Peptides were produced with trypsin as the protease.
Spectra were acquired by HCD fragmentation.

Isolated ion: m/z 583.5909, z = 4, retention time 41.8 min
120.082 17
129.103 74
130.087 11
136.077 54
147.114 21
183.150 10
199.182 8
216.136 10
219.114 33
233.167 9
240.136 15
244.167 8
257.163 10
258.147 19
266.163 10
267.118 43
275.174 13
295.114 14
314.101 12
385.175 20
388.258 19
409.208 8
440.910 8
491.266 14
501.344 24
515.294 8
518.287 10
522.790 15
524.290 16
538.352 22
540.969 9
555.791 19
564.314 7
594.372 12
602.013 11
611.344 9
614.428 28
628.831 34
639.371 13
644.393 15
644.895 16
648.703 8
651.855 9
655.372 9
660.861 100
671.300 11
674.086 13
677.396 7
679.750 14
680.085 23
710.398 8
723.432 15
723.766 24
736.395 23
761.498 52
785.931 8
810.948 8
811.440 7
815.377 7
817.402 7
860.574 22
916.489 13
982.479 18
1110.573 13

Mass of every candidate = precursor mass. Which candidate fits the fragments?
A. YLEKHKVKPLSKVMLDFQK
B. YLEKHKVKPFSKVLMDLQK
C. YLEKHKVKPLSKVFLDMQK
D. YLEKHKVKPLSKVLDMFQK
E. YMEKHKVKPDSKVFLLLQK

E.

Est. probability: 99%
Assignments: 120.082 immonium F | 129.103 y1-H2O | 130.087 y1-NH3 | 136.077 immonium Y | 147.114 y1 | 216.136 internal-SK | 257.163 y2-H2O | 258.147 y2-NH3 | 266.163 internal-KH | 267.118 a2 | 275.174 y2 | 295.114 b2 | 388.258 y3 | 409.208 b6++ | 491.266 b12+++ | 501.344 y4 | 522.790 b8++ | 524.290 b13+++ | 538.352 y9++ | 614.428 y5 | 628.831 b10++ | 644.393 y11++ | 644.895 y11++ isotope | 648.703 b16+++ | 671.300 b5-H2O | 679.750 y17+++ | 680.085 y17+++ isotope | 723.432 y18+++ | 723.766 y18+++ isotope | 736.395 b12++ | 761.498 y6 | 785.931 b13++ | 817.402 b6 | 860.574 y7